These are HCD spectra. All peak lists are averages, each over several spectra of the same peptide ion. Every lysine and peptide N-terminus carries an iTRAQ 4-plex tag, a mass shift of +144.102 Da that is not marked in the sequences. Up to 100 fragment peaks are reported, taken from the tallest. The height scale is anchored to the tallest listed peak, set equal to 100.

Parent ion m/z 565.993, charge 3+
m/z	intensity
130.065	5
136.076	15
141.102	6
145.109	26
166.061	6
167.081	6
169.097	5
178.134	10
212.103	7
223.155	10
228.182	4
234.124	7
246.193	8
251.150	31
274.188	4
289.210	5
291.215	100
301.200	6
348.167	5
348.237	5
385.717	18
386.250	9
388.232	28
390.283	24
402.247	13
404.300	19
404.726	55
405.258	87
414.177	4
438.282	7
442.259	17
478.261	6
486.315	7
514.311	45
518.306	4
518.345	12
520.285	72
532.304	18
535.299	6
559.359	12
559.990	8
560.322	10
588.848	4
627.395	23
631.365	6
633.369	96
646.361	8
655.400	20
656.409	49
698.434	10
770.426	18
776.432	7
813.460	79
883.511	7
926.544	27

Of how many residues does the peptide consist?
The peptide is 13 residues long.

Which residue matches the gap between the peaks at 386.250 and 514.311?
The gap amounts to 128.061; the matching residue is glutamine (Q) at residue mass 128.059.

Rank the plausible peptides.
LGAQLADLHLDNK 99%

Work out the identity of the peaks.
291.215 y1; 633.369 y4; 405.258 y2; 813.460 b7; 520.285 y3; 514.311 b4; 251.150 int(LH); 388.232 y2-NH3; 926.544 b8; 145.109 whole tag; 627.395 b5; 770.426 y5; 532.304 b9^2; 385.717 y5^2; 442.259 y6^2; 698.434 b6; 560.322 parent-NH3^3; 223.155 int(LH-CO); 386.250 b3; 559.990 parent-H2O^3; 646.361 b11^2; 486.315 a4; 883.511 y6; 588.848 b10^2; 274.188 y1-NH3